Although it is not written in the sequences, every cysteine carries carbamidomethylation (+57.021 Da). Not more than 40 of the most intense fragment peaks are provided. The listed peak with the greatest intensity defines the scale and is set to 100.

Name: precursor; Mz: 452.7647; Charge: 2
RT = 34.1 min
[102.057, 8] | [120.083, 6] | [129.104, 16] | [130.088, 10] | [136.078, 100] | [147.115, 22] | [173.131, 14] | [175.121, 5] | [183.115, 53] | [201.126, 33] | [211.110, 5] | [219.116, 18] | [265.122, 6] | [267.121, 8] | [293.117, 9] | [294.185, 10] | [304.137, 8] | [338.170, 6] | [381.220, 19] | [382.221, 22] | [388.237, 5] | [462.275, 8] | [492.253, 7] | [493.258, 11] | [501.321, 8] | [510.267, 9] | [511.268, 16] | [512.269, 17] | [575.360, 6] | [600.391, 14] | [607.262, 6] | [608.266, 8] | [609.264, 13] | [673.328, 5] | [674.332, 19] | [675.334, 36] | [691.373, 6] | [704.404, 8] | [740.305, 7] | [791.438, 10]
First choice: LSEITVSR 99%
Monoisotopic mass: 903.5025 Da; Precursor mass error: +13.6 ppm; Share of listed intensity explained: 24%; Bond coverage: 5 of 7; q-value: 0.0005; Neutral mass: 903.515 Da; Stretches of unproven order: T5-S7
What each peak is:
[102.057, 8] (imm. E) | [120.083, 6] (?) | [129.104, 16] (?) | [130.088, 10] (?) | [136.078, 100] (?) | [147.115, 22] (?) | [173.131, 14] (a2) | [175.121, 5] (y1) | [183.115, 53] (b2-H2O) | [201.126, 33] (b2) | [211.110, 5] (?) | [219.116, 18] (?) | [265.122, 6] (?) | [267.121, 8] (?) | [293.117, 9] (?) | [294.185, 10] (?) | [304.137, 8] (?) | [338.170, 6] (?) | [381.220, 19] (?) | [382.221, 22] (?) | [388.237, 5] (?) | [462.275, 8] (y4) | [492.253, 7] (?) | [493.258, 11] (?) | [501.321, 8] (?) | [510.267, 9] (?) | [511.268, 16] (?) | [512.269, 17] (?) | [575.360, 6] (y5) | [600.391, 14] (?) | [607.262, 6] (?) | [608.266, 8] (?) | [609.264, 13] (?) | [673.328, 5] (?) | [674.332, 19] (?) | [675.334, 36] (?) | [691.373, 6] (?) | [704.404, 8] (y6) | [740.305, 7] (?) | [791.438, 10] (y7)
Further peaks fit a co-eluting peptide: EVYESFK [z=2] - 147.115 (y1); 294.185 (y2); 381.220 (y3); 510.267 (y4); 608.266 (b5); 673.328 (y5)

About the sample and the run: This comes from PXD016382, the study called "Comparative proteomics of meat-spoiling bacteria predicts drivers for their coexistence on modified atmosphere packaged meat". Recorded for this sample: material: bacterial cells; medium: meat simulation medium; time: exponential growth phase. The protease here was trypsin. Fragmentation: HCD; instrument: Q Exactive HF-X.